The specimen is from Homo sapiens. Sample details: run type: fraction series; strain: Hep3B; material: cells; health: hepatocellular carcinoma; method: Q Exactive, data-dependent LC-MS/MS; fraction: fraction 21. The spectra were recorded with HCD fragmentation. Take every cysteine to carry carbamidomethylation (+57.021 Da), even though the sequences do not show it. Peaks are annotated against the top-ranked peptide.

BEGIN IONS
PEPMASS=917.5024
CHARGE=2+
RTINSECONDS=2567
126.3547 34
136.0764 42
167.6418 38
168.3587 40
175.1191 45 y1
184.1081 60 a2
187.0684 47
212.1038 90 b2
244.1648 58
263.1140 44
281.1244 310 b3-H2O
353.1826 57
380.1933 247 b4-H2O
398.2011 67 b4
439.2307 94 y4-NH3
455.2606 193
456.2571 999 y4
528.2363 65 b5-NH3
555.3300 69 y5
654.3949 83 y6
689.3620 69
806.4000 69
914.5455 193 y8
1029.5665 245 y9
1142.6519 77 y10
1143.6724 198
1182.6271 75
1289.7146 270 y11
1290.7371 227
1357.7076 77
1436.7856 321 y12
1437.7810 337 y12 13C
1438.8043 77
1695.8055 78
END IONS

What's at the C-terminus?
Arginine, R.

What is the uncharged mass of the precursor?
1832.990 Da, obtained as 2 × (m/z − 1.00728).

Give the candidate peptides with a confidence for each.
NPSVFFLDFLVVPPSR
ID confidence: 0.99

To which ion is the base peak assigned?
The ion y4 accounts for m/z 456.2571: the last 4 residues (PPSR), charge 1+.

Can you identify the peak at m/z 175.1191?
m/z 175.1191, ion y1, the last residue (R), charge 1+.

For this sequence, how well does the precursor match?
Calc. m/z 917.4985, error +4.2 ppm.